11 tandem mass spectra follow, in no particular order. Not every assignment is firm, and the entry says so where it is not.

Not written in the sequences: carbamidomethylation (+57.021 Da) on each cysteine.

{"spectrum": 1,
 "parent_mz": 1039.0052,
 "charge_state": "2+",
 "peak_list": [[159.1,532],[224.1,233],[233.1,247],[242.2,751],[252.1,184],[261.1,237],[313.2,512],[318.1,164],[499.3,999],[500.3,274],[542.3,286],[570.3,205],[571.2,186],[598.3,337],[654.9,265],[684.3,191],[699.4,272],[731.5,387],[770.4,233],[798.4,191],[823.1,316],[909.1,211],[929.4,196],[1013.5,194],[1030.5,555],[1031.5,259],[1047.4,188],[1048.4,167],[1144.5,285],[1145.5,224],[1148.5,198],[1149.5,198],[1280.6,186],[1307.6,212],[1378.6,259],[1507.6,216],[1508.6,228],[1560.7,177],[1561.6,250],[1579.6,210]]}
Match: LFTAHNNMTNYATVWASK[+8.0142], 99%
Modified residues: a heavy SILAC label on K18 | Calculated monoisotopic mass: 2075.9978 Da | From protein: ATP-dependent RNA helicase A (DHX9, Q08211) | Order not fixed by the main ion series: L1-F2, T3-A4, S17-K18
Annotated peaks: 242.2 -> y2, 313.2 -> y3, 499.3 -> y4, 598.3 -> y5, 699.4 -> y6, 770.4 -> y7, 1047.4 -> y9, 1148.5 -> y10, 1507.6 -> y13, 823.1 -> y14^2+, 909.1 -> y16^2+, 261.1 -> b2, 570.3 -> b5, 684.3 -> b6, 798.4 -> b7, 929.4 -> b8, 1144.5 -> b10, 1307.6 -> b11, 1378.6 -> b12, 224.1 -> y2-H2O, 1013.5 -> b9-NH3, 731.5 -> b13-H2O^2+, 1560.7 -> b14-H2O, 233.1 -> a2, 542.3 -> a5, 159.1 -> immonium W, 500.3 -> y4 M+1, 1145.5 -> b10 M+1, 1508.6 -> y13 M+1

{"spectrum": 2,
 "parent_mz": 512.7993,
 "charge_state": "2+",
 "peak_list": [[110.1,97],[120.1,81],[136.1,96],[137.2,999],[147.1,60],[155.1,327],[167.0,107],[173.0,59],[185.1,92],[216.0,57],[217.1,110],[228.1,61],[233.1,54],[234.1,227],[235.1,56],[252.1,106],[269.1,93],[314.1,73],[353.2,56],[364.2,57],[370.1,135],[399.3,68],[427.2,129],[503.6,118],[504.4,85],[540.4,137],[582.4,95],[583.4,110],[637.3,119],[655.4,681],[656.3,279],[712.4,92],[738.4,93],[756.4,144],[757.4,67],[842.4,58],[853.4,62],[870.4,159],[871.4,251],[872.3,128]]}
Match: R[+10.0083]FLLDTNK[+8.0142], 99%
Modified residues: a heavy SILAC label on R1 and a heavy SILAC label on K8 | Calculated monoisotopic mass: 1023.5832 Da | From protein: DNA replication licensing factor MCM6 (MCM6, Q14566) | Order not fixed by the main ion series: R1-F2
Annotated peaks: 155.1 -> y1, 269.1 -> y2, 370.1 -> y3, 314.1 -> b2, 427.2 -> b3, 540.4 -> b4, 655.4 -> b5, 756.4 -> b6, 870.4 -> b7, 137.2 -> y1-H2O, 252.1 -> y2-NH3, 353.2 -> y3-NH3, 234.1 -> y4-H2O^2+, 637.3 -> b5-H2O, 738.4 -> b6-H2O, 853.4 -> b7-NH3, 399.3 -> a3, 842.4 -> a7, 503.6 -> precursor-H2O^2+, 120.1 -> immonium F, 656.3 -> b5 M+1, 757.4 -> b6 M+1

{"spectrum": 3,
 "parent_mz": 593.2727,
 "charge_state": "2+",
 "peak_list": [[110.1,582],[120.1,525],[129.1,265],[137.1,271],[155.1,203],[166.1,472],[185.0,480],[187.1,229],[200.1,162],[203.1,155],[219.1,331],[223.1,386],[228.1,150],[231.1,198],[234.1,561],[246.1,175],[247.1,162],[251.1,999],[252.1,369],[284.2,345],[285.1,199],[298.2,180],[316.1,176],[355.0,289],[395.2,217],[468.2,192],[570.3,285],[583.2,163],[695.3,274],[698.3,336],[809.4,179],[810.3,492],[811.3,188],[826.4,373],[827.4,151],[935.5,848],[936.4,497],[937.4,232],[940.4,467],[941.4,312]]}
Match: unidentified

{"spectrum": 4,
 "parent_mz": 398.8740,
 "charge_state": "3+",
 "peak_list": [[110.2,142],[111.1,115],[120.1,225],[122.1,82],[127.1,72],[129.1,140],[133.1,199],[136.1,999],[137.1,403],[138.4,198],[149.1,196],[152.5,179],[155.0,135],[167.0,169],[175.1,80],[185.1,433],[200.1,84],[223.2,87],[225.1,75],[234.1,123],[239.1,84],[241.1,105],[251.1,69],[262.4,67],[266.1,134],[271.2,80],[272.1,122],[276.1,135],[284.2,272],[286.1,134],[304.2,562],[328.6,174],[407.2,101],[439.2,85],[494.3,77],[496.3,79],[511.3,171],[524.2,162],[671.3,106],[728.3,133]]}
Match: R[+10.0083]HYGCNIVR[+10.0083], 99%
Modified residues: a heavy SILAC label on R1 and a heavy SILAC label on R9 | Calculated monoisotopic mass: 1193.5991 Da | From protein: tRNA (guanine(27)-N(2))-dimethyltransferase (TRMT1L, Q7Z2T5) | Order not fixed by the main ion series: R1-H2, N6-I7
Annotated peaks: 185.1 -> y1, 284.2 -> y2, 511.3 -> y4, 671.3 -> y5, 728.3 -> y6, 304.2 -> b2, 152.5 -> b2^2+, 234.1 -> b3^2+, 524.2 -> b4, 262.4 -> b4^2+, 167.0 -> y1-H2O, 266.1 -> y2-H2O, 494.3 -> y4-NH3, 286.1 -> b2-H2O, 276.1 -> a2, 439.2 -> a3, 496.3 -> a4, 136.1 -> immonium Y

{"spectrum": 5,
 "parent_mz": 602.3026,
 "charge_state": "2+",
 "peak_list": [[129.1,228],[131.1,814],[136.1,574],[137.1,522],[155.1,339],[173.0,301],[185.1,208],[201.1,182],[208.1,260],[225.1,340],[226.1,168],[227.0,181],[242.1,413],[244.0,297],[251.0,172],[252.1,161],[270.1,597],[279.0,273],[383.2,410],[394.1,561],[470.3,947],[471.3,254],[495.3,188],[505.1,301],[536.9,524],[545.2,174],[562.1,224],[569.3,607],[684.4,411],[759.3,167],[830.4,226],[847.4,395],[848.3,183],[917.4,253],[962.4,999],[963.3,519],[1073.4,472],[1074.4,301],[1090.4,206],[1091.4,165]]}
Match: IQDYDVSLDK[+8.0142], 99%
Modified residues: a heavy SILAC label on K10 | Calculated monoisotopic mass: 1202.5910 Da | From protein: Ubiquitin carboxyl-terminal hydrolase 7 (USP7, Q93009) | Order not fixed by the main ion series: none
Annotated peaks: 155.1 -> y1, 270.1 -> y2, 383.2 -> y3, 470.3 -> y4, 569.3 -> y5, 684.4 -> y6, 847.4 -> y7, 962.4 -> y8, 1090.4 -> y9, 242.1 -> b2, 830.4 -> y7-NH3, 225.1 -> b2-NH3, 917.4 -> b8-NH3, 136.1 -> immonium Y, 471.3 -> y4 M+1, 848.3 -> y7 M+1, 963.3 -> y8 M+1, 1091.4 -> y9 M+1

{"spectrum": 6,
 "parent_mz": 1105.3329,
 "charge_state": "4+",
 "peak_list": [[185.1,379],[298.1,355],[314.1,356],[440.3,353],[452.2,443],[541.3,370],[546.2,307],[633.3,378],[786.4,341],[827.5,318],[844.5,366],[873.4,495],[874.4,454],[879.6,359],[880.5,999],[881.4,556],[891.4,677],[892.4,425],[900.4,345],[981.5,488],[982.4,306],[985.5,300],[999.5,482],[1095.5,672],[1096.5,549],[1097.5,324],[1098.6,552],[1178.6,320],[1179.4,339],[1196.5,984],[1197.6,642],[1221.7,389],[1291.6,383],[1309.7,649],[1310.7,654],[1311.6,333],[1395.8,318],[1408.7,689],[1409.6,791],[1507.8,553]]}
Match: unassigned

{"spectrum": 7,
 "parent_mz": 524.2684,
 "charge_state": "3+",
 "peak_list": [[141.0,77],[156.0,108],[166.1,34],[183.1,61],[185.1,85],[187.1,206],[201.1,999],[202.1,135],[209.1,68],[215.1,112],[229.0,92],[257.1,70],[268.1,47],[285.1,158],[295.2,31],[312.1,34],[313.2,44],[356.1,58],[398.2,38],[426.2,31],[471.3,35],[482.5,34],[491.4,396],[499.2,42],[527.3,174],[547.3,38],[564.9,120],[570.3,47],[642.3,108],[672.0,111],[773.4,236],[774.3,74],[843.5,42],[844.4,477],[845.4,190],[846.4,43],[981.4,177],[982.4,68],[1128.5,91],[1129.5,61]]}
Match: DITLFHAMDTLQR[+10.0083], 99%
Modified residues: a heavy SILAC label on R13 | Calculated monoisotopic mass: 1569.7849 Da | From protein: Metastasis-associated protein MTA2 (MTA2, O94776) | Order not fixed by the main ion series: D1-I2, T3-L4
Annotated peaks: 185.1 -> y1, 313.2 -> y2, 426.2 -> y3, 527.3 -> y4, 642.3 -> y5, 773.4 -> y6, 844.4 -> y7, 981.4 -> y8, 491.4 -> y8^2+, 1128.5 -> y9, 564.9 -> y9^2+, 672.0 -> y11^2+, 229.0 -> b2, 295.2 -> y2-H2O, 312.1 -> b3-H2O, 201.1 -> a2, 774.3 -> y6 M+1, 845.4 -> y7 M+1, 982.4 -> y8 M+1, 1129.5 -> y9 M+1

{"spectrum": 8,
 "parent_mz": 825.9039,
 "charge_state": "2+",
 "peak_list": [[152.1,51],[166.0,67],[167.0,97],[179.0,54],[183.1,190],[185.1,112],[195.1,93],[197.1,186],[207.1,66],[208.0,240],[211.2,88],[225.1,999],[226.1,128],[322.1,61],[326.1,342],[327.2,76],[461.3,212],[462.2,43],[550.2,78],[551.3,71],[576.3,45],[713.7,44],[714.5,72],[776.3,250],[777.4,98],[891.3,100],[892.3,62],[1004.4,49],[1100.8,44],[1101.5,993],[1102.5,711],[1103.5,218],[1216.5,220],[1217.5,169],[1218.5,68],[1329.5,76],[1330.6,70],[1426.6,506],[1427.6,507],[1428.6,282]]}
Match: SHPLDPIDTVDFER[+10.0083], 99%
Modified residues: a heavy SILAC label on R14 | Calculated monoisotopic mass: 1649.7925 Da | From protein: Glutamine--tRNA ligase (QARS1, P47897) | Order not fixed by the main ion series: S1-H2, T9-V10, F12-E13
Annotated peaks: 185.1 -> y1, 461.3 -> y3, 576.3 -> y4, 776.3 -> y6, 891.3 -> y7, 1004.4 -> y8, 1101.5 -> y9, 1216.5 -> y10, 1329.5 -> y11, 1426.6 -> y12, 713.7 -> y12^2+, 225.1 -> b2, 322.1 -> b3, 550.2 -> b5, 167.0 -> y1-H2O, 207.1 -> b2-H2O, 208.0 -> b2-NH3, 197.1 -> a2, 462.2 -> y3 M+1, 777.4 -> y6 M+1, 892.3 -> y7 M+1, 1102.5 -> y9 M+1, 1217.5 -> y10 M+1, 1330.6 -> y11 M+1, 1427.6 -> y12 M+1

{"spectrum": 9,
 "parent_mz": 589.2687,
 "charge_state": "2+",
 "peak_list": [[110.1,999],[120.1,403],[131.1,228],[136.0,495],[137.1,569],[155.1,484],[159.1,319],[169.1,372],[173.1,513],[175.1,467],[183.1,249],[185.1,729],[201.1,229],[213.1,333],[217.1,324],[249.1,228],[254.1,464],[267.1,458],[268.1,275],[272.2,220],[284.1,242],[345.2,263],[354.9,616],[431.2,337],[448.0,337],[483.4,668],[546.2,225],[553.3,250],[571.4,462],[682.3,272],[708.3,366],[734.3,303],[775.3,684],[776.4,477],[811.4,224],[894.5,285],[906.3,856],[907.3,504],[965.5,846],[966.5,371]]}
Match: ASLMNDDFEK[+8.0142], 99%
Modified residues: a heavy SILAC label on K10 | Calculated monoisotopic mass: 1176.5212 Da | From protein: Protein kinase C and casein kinase substrate in neurons protein 2 (PACSIN2, Q9UNF0) | Order not fixed by the main ion series: A1-S2, N5-D6
Annotated peaks: 155.1 -> y1, 284.1 -> y2, 431.2 -> y3, 546.2 -> y4, 775.3 -> y6, 906.3 -> y7, 159.1 -> b2, 272.2 -> b3, 894.5 -> b8, 137.1 -> y1-H2O, 254.1 -> b3-H2O, 131.1 -> a2, 120.1 -> immonium F, 907.3 -> y7 M+1

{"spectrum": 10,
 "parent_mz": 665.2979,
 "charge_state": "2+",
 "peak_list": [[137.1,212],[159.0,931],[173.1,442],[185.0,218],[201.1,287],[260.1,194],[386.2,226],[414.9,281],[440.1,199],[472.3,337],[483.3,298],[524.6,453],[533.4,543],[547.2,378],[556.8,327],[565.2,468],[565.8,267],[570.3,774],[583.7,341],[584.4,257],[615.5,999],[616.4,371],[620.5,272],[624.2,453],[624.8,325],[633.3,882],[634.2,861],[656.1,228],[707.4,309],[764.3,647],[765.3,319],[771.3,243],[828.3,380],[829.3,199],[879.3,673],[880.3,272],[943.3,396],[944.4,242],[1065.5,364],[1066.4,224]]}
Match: VTWDGHSGSM[+15.9949]AR[+10.0083], 99%
Modified residues: oxidation on M10 and a heavy SILAC label on R12 | Calculated monoisotopic mass: 1328.5807 Da | From protein: Splicing factor 3A subunit 1 (SF3A1, Q15459) | Order not fixed by the main ion series: V1-T2, G8-A11
Annotated peaks: 185.0 -> y1, 547.2 -> y5, 634.2 -> y6, 771.3 -> y7, 828.3 -> y8, 414.9 -> y8^2+, 943.3 -> y9, 472.3 -> y9^2+, 565.2 -> y10^2+, 201.1 -> b2, 173.1 -> a2, 386.2 -> y3-NH3 or y7^2+, 656.1 -> precursor-H2O^2+, 159.0 -> immonium W, 829.3 -> y8 M+1, 944.4 -> y9 M+1

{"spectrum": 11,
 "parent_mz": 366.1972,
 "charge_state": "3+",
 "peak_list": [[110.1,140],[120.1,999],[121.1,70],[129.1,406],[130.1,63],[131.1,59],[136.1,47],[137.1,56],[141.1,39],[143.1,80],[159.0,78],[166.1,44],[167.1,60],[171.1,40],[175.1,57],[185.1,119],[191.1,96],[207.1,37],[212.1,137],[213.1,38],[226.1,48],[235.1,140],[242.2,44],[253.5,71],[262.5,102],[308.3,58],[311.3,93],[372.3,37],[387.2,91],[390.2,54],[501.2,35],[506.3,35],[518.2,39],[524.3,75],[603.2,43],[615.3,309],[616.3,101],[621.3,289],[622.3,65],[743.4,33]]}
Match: FASAVPHTTR[+10.0083], 98%
Modified residues: a heavy SILAC label on R10 | Calculated monoisotopic mass: 1095.5701 Da | From protein: Protein PALS1 (PALS1, Q8N3R9) | Order not fixed by the main ion series: F1-V5
Annotated peaks: 185.1 -> y1, 387.2 -> y3, 524.3 -> y4, 262.5 -> y4^2+, 621.3 -> y5, 311.3 -> y5^2+, 167.1 -> y1-H2O, 506.3 -> y4-H2O, 191.1 -> a2, 110.1 -> immonium H, 120.1 -> immonium F, 622.3 -> y5 M+1

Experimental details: Sample source (organism): Homo sapiens. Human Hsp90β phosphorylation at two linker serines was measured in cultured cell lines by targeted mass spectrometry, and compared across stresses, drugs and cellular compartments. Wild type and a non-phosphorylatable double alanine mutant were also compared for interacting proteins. The instrument was Orbitrap Fusion. Fragment masses are of low resolution, good to about 0.5 m/z.